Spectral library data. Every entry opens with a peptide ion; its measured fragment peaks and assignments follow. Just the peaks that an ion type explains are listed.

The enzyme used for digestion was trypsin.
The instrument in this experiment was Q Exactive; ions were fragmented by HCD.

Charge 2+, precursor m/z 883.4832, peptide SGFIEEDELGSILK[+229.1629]
[
	102.056,9 Imm-E
	120.082,100 Imm-F
	215.141,5 IE-CO internal
	230.173,33 intact tag
	243.136,12 IE internal
	245.079,13 ED internal
	292.132,45 b3
	356.112,12 EED-H2O internal
	374.123,6 EED internal
	376.280,54 y1
	489.365,42 y2
	602.450,17 y3
	689.482,19 y4
	746.504,61 y5
	859.589,21 y6
	988.631,7 y7
	1103.657,9 y8
	1232.705,12 y9
]
Probability correct: 99%

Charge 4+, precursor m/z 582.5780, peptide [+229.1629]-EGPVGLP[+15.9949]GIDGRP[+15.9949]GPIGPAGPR
[
	112.088,4 Imm-R-NH3
	143.083,22 P[+15.9949]G-CO internal
	155.083,4 GP internal
	171.078,43 P[+15.9949]G internal
	175.120,5 y1
	214.132,5 GR internal
	230.172,11 intact tag
	255.147,9 y2-NH3
	312.169,8 y3-NH3
	329.160,4 DGR internal
	331.221,6 a1
	359.216,16 b1
	399.190,4 P[+15.9949]GID internal
	416.238,46 b2
	467.763,7 y10^2+
	497.288,6 y5
	513.291,7 b3
	515.947,4 y16^3+
	554.309,14 y6
	574.325,88 y12^2+
	584.365,22 a4
	612.360,24 b4
	623.326,6 y13-NH3^2+
	631.839,46 y13^2+
	641.387,8 a5
	669.382,100 b5
	688.381,12 y14^2+
	716.892,23 y15^2+
	754.472,18 a6
	764.906,4 y16-NH3^2+
	773.416,40 y16^2+
	782.467,15 b6
	821.470,4 y9
	934.518,30 y10
]
Probability correct: 90%

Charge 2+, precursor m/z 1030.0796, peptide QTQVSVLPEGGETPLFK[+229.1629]
[
	101.072,39 a1
	187.110,7 VS internal
	212.105,23 b2-H2O
	213.089,10 b2-NH3
	228.136,8 QV internal
	230.116,32 b2
	230.173,37 intact tag
	340.165,34 b3-H2O
	341.149,42 b3-NH3
	358.176,20 b3
	376.280,37 y1
	439.234,15 b4-H2O
	440.217,14 b4-NH3
	457.245,7 b4
	470.193,7 PEGGE internal
	523.350,35 y2
	526.267,18 b5-H2O
	571.241,9 PEGGET internal
	625.336,10 b6-H2O
	733.488,100 y4
	834.537,26 y5
	1020.599,8 y7
	1077.626,22 y8
	1206.671,8 y9
	1303.723,63 y10
	1416.819,10 y11
]
Probability correct: 99%